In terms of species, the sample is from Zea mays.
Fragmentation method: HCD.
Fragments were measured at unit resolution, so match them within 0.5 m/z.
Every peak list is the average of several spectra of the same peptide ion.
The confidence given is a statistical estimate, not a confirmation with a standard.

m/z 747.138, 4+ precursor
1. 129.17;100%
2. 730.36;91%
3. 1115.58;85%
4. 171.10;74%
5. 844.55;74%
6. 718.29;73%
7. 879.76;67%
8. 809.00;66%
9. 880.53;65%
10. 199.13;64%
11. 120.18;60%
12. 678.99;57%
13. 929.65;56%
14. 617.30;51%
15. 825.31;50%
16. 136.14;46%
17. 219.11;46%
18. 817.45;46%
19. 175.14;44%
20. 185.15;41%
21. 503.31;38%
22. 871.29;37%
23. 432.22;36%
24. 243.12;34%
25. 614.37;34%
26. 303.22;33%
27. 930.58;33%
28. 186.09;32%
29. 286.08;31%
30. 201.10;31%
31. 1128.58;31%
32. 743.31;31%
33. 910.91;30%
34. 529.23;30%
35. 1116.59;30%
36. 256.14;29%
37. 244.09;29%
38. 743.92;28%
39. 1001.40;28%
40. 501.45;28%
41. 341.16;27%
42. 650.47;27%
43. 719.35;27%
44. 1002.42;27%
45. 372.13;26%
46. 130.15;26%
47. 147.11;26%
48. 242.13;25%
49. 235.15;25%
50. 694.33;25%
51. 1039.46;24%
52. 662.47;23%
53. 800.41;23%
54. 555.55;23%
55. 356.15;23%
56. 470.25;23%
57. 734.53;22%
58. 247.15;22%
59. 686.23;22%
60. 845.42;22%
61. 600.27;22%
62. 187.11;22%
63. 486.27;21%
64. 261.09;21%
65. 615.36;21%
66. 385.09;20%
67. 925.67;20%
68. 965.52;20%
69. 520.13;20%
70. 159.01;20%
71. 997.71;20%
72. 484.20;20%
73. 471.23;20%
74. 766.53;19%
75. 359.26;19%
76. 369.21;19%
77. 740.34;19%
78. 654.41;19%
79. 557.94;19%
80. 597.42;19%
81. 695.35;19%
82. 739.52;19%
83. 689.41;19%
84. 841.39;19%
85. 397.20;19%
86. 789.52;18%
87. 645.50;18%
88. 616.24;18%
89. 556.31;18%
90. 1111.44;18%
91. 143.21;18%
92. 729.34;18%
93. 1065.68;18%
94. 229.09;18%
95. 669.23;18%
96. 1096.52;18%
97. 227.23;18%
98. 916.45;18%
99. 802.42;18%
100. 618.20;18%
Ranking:
#1 VVGIDLGTTNSAVAAMEGGKPTVVTNAEGAR, probability 99%
PTMs: none | Calculated monoisotopic mass: 2984.5237 Da | Backbone bonds with an ion: 20 of 30
What each peak is:
* 171.10 = a2
* 175.14 = y1
* 199.13 = b2
* 229.09 = y2-17
* 256.14 = b3
* 303.22 = y3
* 369.21 = b4
* 432.22 = y4
* 484.20 = b5
* 486.27 = y5-17
* 503.31 = y5
* 597.42 = b6
* 600.27 = y6-17
* 617.30 = y6
* 618.20 = y6 isotope
* 654.41 = b7
* 678.99 = y14^2+
* 718.29 = y7
* 719.35 = y7 isotope
* 809.00 = y16^2+
* 817.45 = y8
* 844.55 = y17^2+
* 879.76 = y18^2+
* 910.91 = y28^3+
* 916.45 = y9
* 929.65 = y19^2+
* 1065.68 = y22^2+
* 1128.58 = b12